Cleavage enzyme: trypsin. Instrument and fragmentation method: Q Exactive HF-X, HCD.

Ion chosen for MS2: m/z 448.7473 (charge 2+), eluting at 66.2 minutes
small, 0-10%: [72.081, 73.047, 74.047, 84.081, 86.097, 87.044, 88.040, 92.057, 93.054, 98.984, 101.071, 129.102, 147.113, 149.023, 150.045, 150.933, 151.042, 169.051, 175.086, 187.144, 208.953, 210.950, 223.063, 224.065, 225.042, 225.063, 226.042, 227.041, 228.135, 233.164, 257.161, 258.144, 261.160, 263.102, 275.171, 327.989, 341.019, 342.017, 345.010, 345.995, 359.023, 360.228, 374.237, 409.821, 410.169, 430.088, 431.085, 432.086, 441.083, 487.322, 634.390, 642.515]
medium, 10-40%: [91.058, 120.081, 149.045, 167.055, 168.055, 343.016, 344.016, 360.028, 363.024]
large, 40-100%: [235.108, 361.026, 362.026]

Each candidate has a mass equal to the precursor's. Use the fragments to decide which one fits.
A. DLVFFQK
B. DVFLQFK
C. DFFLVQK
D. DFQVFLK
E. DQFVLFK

Answer: C
Tally of matched b and y ions: 2 for A, 1 for B, 7 for C, 3 for D and 1 for E.

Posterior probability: 98%
Assigned peaks: 72.081 immonium V, 84.081 immonium K-NH3, 86.097 immonium L/I, 88.040 a1, 101.071 immonium Q, 120.081 immonium F, 129.102 y1-H2O, 147.113 y1, 235.108 a2, 257.161 y2-H2O, 258.144 y2-NH3, 263.102 b2, 275.171 y2, 374.237 y3, 410.169 b3, 487.322 y4, 634.390 y5